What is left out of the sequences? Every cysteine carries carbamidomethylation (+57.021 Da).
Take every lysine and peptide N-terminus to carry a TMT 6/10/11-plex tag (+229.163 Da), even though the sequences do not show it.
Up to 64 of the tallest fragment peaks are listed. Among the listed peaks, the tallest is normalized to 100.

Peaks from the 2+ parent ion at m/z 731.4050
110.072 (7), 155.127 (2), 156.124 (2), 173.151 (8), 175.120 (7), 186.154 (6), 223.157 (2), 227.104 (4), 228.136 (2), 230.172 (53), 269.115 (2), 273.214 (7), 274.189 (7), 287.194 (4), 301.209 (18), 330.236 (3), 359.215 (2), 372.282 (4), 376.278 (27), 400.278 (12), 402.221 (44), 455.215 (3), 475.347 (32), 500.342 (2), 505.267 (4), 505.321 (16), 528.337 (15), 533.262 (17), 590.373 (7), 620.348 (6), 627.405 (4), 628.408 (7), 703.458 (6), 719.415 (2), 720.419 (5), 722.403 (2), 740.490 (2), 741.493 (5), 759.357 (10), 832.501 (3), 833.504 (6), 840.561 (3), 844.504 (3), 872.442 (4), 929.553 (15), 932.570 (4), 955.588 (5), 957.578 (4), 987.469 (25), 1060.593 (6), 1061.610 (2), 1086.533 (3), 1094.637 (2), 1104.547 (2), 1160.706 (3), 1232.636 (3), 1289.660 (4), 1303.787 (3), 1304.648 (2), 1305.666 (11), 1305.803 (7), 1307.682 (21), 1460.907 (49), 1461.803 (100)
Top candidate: GDMPEIDVK
Confidence: 0.99
Mods: only the fixed ones
Calculated monoisotopic mass: 1460.7951 Da
Share of listed intensity explained: 56%
Cleavages seen: 8 of 8
From protein: Phosphoenolpyruvate synthase (ppsA, Q0KA33)
Organism: Cupriavidus necator
Neutral mass: 1460.795 Da
Stretches of unproven order: none
Peak annotations:
- 376.278: y1 +K
- 475.347: y2 +V
- 590.373: y3 +D
- 703.458: y4 +I
- 832.501: y5 +E
- 929.553: y6 +P
- 1060.593: y7 +M
- 287.194: b1 +G
- 402.221: b2 +D
- 533.262: b3 +M
- 759.357: b5 +PE
- 872.442: b6 +I
- 987.469: b7 +D
- 1086.533: b8 +V
- 505.267: a3
- 722.403: prec-H2O²⁺
- 1461.803: prec
- 455.215: int PEID
- 230.172: whole tag

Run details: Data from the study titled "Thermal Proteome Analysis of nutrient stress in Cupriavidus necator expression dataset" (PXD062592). Species of origin: Cupriavidus necator H16. The sample: strain: H16; material: cells. Digestion was done with trypsin. Data acquired on Q Exactive. Fragment peaks have been charge-reduced to 1+ wherever their charge could be determined.